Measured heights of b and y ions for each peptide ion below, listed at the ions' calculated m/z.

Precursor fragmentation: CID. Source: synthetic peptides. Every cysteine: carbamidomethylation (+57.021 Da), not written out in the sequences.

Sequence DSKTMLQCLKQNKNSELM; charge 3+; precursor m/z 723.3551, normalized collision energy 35
203.066 / 0.1 = b2, 263.142 / 4.9 = y2, 282.128 / 0.2 = b5^2, 331.161 / 4.6 = b3, 338.670 / 0.7 = b6^2, 361.181 / 0.5 = y6^2,
392.185 / 0.5 = y3, 402.700 / 3.9 = b7^2, 418.203 / 0.2 = y7^2, 432.209 / 4.0 = b4, 479.217 / 0.8 = y4, 482.232 / 2.7 = y8^2,
482.715 / 2.7 = b8^2, 539.257 / 2.8 = b9^2, 563.249 / 5.3 = b5, 593.260 / 3.3 = y5, 603.305 / 3.3 = b10^2, 676.333 / 8.9 = b6,
682.837 / 8.1 = y11^2, 724.355 / 0.8 = b12^2, 746.866 / 7.9 = y12^2, 788.403 / 14.5 = b13^2, 803.408 / 19.5 = y13^2, 804.392 / 11.8 = b7,
835.398 / 8.4 = y7, 845.424 / 26.0 = b14^2, 868.928 / 33.5 = y14^2, 888.940 / 3.2 = b15^2, 919.452 / 100.0 = y15^2, 953.461 / 41.9 = b16^2,
963.456 / 8.7 = y8, 964.423 / 8.0 = b8, 983.500 / 8.5 = y16^2, 1010.004 / 39.2 = b17^2, 1027.016 / 0.5 = y17^2, 1077.507 / 6.0 = b9,
1091.551 / 4.2 = y9, 1204.635 / 1.1 = y10, 1205.602 / 3.5 = b10, 1333.660 / 0.2 = b11, 1364.666 / 0.7 = y11, 1447.703 / 0.4 = b12,
1492.725 / 0.1 = y12, 1575.798 / 0.2 = b13, 1605.809 / 0.1 = y13, 1689.841 / 0.1 = b14

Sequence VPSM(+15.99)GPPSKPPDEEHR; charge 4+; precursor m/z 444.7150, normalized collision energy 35
156.593 / 3.3 = y2^2, 175.119 / 4.5 = y1, 190.759 / 0.2 = y4^3, 197.128 / 5.7 = b2, 221.114 / 3.9 = y3^2, 261.452 / 0.3 = y6^3,
284.160 / 0.7 = b3, 285.635 / 8.8 = y4^2, 293.803 / 4.3 = y7^3, 312.178 / 11.4 = y2, 343.149 / 0.5 = y5^2, 391.675 / 14.6 = y6^2,
397.863 / 4.8 = y10^3, 430.214 / 12.2 = y11^3, 431.196 / 8.1 = b4, 440.201 / 2.0 = y7^2, 441.220 / 0.3 = y3, 449.221 / 2.2 = y12^3,
449.229 / 2.2 = b9^2, 488.217 / 34.8 = b5, 498.233 / 4.4 = y13^3, 504.249 / 4.3 = y8^2, 527.244 / 29.3 = y14^3, 534.580 / 1.6 = b15^3,
546.281 / 0.8 = b11^2, 547.765 / 15.2 = y9^2, 570.263 / 4.0 = y4, 585.270 / 2.1 = b6, 596.291 / 100.0 = y10^2, 603.795 / 20.8 = b12^2,
644.818 / 13.0 = y11^2, 668.316 / 10.2 = b13^2, 673.328 / 21.8 = y12^2, 682.323 / 0.2 = b7, 685.290 / 1.4 = y5, 732.837 / 2.5 = b14^2,
746.846 / 3.1 = y13^2, 769.355 / 1.5 = b8, 782.343 / 3.4 = y6, 790.362 / 2.7 = y14^2, 801.367 / 0.1 = b15^2, 879.396 / 5.6 = y7,
897.450 / 0.9 = b9, 1007.490 / 0.1 = y8, 1191.575 / 0.1 = y10

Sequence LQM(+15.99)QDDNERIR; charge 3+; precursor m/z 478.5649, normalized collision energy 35
144.605 / 0.1 = y2^2, 175.119 / 0.5 = y1, 222.656 / 0.6 = y3^2, 242.150 / 9.2 = b2, 287.177 / 0.1 = y4^2, 288.203 / 0.3 = y2,
344.198 / 8.2 = y5^2, 389.185 / 0.8 = b3, 401.712 / 7.4 = y6^2, 444.304 / 1.0 = y3, 459.225 / 6.8 = y7^2, 517.244 / 0.2 = b4,
523.255 / 8.2 = y8^2, 573.347 / 0.1 = y4, 573.746 / 0.3 = b9^2, 596.772 / 100.0 = y9^2, 630.288 / 0.5 = b10^2, 632.271 / 1.6 = b5,
660.802 / 8.5 = y10^2, 687.390 / 0.7 = y5, 747.298 / 1.2 = b6, 802.417 / 0.3 = y6, 861.341 / 0.1 = b7, 917.444 / 0.1 = y7,
990.383 / 0.1 = b8, 1146.484 / 0.1 = b9

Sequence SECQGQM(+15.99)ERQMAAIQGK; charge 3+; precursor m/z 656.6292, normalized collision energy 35
204.134 / 1.7 = y2, 217.082 / 5.2 = b2, 223.142 / 0.2 = y4^2, 294.179 / 0.1 = y6^2, 332.193 / 3.5 = y3, 377.113 / 10.1 = b3,
445.277 / 6.4 = y4, 501.779 / 10.8 = y9^2, 505.171 / 7.3 = b4, 516.314 / 10.5 = y5, 561.719 / 6.2 = b9^2, 562.193 / 7.2 = b5,
566.301 / 17.5 = y10^2, 587.351 / 25.6 = y6, 625.748 / 11.3 = b10^2, 690.251 / 3.8 = b6, 691.268 / 13.2 = b11^2, 703.848 / 11.9 = y12^2,
718.392 / 11.5 = y7, 726.787 / 6.0 = b12^2, 732.358 / 77.8 = y13^2, 762.305 / 5.1 = b13^2, 796.388 / 54.5 = y14^2, 818.847 / 2.3 = b14^2,
837.287 / 2.8 = b7, 846.450 / 8.0 = y8, 876.403 / 100.0 = y15^2, 911.387 / 2.3 = b16^2, 940.924 / 0.5 = y16^2, 966.329 / 2.2 = b8,
1131.594 / 0.2 = y10, 1250.489 / 0.2 = b10